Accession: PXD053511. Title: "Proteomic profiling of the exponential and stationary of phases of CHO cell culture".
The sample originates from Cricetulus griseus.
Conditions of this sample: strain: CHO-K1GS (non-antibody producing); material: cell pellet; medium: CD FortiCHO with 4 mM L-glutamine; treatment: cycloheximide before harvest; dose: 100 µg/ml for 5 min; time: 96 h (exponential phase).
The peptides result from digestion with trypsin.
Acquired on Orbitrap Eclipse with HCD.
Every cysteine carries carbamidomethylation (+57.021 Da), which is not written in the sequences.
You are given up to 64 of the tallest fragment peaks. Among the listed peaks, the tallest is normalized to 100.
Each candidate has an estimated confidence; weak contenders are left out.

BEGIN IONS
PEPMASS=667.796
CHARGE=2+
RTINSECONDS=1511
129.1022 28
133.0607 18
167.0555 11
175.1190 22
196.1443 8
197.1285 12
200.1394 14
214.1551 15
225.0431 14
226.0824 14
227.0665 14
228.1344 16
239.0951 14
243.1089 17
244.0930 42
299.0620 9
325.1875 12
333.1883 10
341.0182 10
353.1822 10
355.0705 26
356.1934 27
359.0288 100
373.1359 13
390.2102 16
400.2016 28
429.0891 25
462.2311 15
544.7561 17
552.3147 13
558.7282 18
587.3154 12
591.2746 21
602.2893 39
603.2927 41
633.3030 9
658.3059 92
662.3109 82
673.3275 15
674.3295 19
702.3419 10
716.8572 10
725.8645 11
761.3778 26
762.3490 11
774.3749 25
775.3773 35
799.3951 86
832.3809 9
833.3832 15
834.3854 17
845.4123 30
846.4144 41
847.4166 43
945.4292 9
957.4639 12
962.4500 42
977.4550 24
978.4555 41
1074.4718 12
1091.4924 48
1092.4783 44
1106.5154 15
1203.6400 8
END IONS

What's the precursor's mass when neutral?
(m/z − 1.00728) × 2 = 1333.577 Da.

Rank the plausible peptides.
DQENSVAEEASR (prob. 99%)

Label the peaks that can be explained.
662.31 is y(6) | 1091.49 is y(10) | 962.45 is y(9) | 244.09 is b(2) | 761.38 is y(7) | 175.12 is y(1) | 591.27 is y(5) | 462.23 is y(4) | 226.08 is b(2)-H2O | 227.07 is b(2)-NH3 | 373.14 is b(3) | 1074.47 is y(10)-NH3 | 333.19 is y(3) | 945.43 is y(9)-NH3
Probable second peptide in the scan: INQMATAPDSQR/2 at m/z 666.32, with 228.13 is b(2) | 356.19 is b(3) | 390.21 is y(3) | 602.29 is y(5) | 673.33 is y(6) | 774.37 is y(7) | 845.41 is y(8)